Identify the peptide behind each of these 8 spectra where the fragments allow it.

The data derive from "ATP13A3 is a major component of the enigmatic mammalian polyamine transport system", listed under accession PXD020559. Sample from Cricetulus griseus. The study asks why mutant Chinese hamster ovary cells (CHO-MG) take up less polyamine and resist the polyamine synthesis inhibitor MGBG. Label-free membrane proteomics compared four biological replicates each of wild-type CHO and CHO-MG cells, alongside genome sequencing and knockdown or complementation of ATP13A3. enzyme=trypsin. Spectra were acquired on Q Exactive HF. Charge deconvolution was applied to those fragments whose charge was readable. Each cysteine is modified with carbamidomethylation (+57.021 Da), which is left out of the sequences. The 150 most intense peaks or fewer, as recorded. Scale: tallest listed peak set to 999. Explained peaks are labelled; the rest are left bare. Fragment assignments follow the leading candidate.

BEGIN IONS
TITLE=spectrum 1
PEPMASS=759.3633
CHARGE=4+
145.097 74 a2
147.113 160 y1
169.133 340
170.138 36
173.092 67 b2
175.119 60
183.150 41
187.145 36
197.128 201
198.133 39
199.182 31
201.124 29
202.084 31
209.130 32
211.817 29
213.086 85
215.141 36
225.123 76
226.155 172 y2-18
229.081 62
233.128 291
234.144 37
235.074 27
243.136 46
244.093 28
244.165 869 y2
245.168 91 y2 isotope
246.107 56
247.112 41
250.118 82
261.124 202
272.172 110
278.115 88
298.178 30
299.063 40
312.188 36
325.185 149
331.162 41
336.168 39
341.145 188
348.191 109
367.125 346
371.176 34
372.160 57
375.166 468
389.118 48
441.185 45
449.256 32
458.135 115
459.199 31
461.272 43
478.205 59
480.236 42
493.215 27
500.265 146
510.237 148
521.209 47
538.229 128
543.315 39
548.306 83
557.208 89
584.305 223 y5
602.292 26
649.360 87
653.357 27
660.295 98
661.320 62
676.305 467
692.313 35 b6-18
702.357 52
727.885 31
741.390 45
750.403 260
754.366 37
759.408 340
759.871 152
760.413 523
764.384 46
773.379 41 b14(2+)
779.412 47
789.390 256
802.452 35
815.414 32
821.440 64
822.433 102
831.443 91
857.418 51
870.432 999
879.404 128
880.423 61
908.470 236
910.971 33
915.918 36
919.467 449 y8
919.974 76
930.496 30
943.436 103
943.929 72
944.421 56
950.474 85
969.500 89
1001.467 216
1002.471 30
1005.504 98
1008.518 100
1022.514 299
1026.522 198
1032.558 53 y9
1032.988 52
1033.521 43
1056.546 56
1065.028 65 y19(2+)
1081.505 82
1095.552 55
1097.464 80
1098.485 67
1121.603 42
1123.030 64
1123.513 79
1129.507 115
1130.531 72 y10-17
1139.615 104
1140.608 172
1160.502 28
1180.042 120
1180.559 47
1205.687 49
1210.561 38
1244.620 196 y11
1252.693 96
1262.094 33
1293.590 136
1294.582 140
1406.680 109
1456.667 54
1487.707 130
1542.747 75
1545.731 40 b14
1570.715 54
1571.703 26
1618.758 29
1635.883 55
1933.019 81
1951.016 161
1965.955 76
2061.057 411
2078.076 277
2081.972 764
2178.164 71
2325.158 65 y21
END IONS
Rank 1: ATPYNYPVPVRDDGNMPDIPTHPQDPK (90%)

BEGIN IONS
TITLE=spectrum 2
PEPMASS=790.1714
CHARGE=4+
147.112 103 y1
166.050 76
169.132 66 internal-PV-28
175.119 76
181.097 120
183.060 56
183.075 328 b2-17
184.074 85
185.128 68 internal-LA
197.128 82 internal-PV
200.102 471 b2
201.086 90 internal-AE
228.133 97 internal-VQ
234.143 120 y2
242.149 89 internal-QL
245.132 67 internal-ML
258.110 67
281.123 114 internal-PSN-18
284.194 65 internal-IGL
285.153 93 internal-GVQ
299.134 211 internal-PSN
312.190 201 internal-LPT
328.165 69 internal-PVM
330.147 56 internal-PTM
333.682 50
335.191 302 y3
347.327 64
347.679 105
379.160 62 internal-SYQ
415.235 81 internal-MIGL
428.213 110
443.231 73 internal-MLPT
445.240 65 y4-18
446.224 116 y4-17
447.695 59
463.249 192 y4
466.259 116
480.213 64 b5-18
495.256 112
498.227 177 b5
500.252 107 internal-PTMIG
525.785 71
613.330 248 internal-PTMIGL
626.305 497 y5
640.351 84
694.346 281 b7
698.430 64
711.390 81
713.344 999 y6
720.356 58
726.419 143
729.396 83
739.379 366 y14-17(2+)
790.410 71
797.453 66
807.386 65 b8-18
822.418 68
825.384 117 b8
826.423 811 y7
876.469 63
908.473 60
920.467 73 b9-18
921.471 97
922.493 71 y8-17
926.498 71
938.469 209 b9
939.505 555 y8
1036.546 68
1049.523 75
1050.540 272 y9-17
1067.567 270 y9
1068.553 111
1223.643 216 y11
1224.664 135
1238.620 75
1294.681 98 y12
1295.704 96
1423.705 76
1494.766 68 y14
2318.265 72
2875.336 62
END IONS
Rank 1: AQPSNPVMLPTMIGLLAEAGVQLLSYQTSK (99%)

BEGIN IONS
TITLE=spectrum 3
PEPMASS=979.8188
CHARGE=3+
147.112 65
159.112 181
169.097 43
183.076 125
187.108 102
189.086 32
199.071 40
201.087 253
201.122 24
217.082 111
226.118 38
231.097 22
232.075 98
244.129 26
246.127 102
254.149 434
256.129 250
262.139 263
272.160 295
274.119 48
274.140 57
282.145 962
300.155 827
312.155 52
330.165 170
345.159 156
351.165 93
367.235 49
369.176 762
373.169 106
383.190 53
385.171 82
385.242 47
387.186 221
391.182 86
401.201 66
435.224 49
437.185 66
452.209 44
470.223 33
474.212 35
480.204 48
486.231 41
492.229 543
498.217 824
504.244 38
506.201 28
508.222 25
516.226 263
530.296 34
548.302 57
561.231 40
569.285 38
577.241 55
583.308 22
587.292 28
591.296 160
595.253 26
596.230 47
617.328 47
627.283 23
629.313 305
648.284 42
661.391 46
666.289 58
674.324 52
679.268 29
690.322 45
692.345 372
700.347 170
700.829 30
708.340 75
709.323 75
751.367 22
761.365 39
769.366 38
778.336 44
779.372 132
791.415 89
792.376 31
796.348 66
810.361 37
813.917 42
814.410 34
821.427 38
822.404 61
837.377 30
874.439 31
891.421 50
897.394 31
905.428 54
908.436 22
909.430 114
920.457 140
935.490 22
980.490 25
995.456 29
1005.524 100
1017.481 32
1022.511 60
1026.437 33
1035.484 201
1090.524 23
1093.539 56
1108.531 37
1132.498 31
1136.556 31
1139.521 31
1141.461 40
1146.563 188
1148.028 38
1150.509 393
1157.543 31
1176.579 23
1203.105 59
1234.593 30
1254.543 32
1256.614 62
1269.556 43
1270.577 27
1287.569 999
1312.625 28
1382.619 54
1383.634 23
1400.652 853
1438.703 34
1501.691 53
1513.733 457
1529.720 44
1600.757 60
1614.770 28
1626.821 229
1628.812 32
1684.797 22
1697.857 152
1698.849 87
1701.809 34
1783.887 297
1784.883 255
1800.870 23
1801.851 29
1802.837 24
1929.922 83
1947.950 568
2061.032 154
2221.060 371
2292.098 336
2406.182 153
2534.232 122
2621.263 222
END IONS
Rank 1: no confident match

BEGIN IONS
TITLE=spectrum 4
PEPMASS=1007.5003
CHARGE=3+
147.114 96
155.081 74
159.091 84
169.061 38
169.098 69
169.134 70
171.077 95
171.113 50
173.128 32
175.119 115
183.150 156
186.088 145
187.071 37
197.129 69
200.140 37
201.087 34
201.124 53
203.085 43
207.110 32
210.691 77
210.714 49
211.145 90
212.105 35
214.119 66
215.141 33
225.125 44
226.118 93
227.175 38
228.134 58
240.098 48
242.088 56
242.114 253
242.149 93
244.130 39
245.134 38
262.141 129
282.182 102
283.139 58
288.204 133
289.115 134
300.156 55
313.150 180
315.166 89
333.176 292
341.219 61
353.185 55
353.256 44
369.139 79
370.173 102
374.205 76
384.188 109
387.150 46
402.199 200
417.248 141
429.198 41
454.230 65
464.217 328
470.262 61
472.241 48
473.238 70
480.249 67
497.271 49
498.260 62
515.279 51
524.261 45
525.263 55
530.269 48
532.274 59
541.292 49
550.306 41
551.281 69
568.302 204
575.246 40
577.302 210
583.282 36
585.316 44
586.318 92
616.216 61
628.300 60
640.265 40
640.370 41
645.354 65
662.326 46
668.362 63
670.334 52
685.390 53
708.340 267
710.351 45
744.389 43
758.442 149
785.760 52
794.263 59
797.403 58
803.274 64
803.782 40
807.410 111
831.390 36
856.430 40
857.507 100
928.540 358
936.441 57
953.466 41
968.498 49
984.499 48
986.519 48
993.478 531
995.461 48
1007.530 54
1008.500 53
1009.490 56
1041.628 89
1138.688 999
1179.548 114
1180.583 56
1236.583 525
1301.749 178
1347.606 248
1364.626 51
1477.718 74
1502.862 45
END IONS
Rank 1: not identified

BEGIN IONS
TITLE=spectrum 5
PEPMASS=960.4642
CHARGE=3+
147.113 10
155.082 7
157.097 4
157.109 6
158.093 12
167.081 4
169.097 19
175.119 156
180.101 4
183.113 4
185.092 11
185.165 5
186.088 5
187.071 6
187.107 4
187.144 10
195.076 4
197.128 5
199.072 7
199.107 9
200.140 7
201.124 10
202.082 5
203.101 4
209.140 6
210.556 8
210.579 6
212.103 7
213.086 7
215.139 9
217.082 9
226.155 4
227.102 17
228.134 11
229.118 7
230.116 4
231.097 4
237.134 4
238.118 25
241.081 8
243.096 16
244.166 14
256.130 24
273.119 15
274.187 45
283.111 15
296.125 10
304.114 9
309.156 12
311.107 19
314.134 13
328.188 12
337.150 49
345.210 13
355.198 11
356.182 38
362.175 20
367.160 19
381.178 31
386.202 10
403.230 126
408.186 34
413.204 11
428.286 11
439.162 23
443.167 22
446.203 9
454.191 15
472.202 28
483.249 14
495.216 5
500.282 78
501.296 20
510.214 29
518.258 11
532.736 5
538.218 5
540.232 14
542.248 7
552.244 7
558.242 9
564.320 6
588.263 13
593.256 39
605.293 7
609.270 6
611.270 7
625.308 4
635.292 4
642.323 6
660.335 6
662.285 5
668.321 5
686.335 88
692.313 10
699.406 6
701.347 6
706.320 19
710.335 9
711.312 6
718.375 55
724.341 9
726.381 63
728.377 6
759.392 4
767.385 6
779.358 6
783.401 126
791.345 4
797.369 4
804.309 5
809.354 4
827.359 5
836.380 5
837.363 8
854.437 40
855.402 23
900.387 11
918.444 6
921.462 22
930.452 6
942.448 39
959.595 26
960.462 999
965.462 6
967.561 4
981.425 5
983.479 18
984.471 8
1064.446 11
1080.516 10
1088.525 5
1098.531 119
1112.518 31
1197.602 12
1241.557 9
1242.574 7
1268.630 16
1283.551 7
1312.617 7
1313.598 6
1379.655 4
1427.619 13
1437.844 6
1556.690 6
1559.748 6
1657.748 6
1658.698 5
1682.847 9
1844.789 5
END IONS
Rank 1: no peptide assigned

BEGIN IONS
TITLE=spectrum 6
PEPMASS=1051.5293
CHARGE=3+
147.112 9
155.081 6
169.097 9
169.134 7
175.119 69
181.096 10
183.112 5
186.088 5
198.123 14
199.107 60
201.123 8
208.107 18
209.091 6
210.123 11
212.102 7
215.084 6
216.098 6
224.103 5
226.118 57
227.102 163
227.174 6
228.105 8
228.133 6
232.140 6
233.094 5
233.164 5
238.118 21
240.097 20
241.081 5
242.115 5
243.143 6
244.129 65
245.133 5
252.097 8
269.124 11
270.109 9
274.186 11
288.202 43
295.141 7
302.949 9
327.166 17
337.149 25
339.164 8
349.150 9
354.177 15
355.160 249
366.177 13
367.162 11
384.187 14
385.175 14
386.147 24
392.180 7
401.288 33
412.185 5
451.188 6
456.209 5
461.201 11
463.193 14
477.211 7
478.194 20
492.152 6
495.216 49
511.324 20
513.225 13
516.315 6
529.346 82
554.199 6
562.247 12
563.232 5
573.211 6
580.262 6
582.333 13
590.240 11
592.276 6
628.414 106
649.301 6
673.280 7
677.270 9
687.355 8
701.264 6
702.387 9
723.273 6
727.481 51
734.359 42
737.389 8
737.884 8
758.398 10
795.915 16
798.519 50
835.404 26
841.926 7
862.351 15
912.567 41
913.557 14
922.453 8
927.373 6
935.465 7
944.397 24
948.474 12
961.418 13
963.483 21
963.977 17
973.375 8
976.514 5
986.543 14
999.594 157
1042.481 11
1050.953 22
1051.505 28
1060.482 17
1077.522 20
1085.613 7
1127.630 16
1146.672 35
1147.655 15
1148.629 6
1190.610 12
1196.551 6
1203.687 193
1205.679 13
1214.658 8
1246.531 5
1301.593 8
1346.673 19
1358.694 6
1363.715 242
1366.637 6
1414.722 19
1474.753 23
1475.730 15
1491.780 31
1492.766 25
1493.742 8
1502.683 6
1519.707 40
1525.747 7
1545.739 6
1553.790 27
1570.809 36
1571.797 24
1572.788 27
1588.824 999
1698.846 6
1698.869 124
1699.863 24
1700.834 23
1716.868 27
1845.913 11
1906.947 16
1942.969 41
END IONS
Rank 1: no reliable match

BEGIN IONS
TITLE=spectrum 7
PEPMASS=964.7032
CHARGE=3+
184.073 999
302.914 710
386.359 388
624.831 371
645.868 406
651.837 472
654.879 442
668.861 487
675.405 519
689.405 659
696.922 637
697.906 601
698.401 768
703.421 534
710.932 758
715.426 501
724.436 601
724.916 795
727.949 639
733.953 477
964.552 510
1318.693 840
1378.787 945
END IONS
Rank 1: no confident match

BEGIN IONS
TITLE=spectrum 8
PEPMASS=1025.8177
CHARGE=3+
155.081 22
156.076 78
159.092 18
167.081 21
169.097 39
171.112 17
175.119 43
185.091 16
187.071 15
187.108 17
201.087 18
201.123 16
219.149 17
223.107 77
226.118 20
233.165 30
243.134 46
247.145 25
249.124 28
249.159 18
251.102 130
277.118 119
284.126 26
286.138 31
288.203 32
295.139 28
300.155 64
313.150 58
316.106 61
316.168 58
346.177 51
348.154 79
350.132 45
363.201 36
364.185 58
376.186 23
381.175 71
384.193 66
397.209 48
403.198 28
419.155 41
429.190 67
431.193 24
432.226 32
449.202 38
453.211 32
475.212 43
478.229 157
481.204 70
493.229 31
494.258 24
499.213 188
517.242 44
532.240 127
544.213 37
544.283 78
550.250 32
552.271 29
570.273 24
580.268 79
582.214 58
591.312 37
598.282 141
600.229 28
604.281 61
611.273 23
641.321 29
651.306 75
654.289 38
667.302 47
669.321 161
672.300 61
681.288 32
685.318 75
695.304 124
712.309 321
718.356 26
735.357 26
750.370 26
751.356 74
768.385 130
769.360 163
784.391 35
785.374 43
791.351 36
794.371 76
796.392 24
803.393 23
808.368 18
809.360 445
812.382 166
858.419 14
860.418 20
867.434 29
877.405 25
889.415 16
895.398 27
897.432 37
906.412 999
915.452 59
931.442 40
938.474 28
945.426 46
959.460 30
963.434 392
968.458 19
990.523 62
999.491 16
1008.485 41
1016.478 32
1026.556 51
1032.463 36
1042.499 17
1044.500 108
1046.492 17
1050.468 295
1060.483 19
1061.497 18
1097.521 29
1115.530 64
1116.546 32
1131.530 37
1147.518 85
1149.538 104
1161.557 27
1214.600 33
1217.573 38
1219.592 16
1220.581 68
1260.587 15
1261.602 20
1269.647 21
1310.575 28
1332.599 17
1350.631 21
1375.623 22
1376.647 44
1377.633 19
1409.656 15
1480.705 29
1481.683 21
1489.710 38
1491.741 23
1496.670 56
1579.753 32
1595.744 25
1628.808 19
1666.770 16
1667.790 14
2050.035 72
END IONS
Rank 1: unknown